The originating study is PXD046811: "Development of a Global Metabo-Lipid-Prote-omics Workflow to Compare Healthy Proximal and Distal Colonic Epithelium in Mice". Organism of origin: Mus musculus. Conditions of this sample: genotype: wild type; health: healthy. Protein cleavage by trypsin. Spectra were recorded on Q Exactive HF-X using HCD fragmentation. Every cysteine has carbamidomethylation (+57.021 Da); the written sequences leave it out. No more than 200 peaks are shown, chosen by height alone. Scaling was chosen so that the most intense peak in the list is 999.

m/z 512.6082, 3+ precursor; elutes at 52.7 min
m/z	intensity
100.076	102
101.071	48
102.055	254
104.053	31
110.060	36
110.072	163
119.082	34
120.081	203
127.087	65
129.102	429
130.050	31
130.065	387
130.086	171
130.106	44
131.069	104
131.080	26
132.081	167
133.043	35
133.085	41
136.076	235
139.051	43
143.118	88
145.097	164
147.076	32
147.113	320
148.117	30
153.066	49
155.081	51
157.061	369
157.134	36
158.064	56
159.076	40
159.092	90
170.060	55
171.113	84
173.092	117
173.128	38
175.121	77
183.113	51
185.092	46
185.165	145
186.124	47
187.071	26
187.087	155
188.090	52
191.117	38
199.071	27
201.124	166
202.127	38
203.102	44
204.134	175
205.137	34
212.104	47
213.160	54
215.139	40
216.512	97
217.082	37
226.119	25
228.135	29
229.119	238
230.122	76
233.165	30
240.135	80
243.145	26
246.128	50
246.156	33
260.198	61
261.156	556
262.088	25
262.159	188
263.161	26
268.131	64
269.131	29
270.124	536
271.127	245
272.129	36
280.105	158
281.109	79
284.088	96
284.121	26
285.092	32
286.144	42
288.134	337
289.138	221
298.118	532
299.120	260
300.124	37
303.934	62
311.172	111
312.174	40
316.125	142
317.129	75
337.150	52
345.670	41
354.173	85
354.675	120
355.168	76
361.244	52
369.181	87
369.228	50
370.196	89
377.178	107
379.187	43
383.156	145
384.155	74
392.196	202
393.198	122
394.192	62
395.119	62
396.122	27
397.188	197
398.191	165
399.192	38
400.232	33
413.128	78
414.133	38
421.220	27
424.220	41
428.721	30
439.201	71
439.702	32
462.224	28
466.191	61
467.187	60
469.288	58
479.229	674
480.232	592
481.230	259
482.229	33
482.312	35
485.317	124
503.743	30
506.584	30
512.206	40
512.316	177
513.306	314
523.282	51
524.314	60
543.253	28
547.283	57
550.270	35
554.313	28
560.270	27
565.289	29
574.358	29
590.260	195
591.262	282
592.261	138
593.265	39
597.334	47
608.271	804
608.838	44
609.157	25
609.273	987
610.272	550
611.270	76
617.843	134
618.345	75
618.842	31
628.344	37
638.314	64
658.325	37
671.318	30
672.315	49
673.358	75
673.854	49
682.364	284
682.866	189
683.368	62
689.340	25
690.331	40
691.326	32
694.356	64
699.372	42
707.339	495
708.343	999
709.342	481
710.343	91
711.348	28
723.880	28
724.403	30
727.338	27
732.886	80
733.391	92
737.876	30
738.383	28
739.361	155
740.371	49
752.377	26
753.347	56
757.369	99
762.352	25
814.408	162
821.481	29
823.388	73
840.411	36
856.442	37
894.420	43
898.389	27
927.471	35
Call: ATEQREPSLYTIK
Confidence in the match: probable, 90%
Mods: none
Molecular formula: C67H110N18O23
Theoretical neutral mass: 1534.7991 Da
Error: +2.4 ppm
Explained intensity: 14%
Cleavages seen: 7 of 12
Protein match: Coatomer subunit zeta-2 (Copz2, Q9JHH9)
Residues: 30-42
Measured neutral mass: 1534.803 Da
Residues whose order the peaks leave open: Q4-E6, P7-Y10
Fragment ions:
- 129.102: y1-H2O+
- 147.113: y1+
- 682.364: y11++
- 102.055: immonium E
- 136.076: immonium Y
- 682.866: y11++ isotope
- 130.086: y1-NH3+
- 145.097: a2+
- 617.843: y10++
- 173.092: b2+
- 733.391: y12++ isotope
- 732.886: y12++
- 618.345: y10++ isotope
- 673.358: y11-H2O++
- 683.368: y11++ 2nd isotope
- 260.198: y2+
- 361.244: y3+
- 155.081: b2-H2O+
- 673.854: y11-H2O++ isotope
- 101.071: immonium Q
- 608.838: y10-H2O++
- 618.842: y10++ 2nd isotope
- 148.117: y1+ isotope
- 821.481: y7+
- 723.880: y12-H2O++
- 284.121: b3-H2O+
Probably co-isolated: EWVESMGGK (2+), giving y2+ 204.134, y3+ 261.156, y4+ 392.196, y5+ 479.229, y6+ 608.271, y7+ 707.339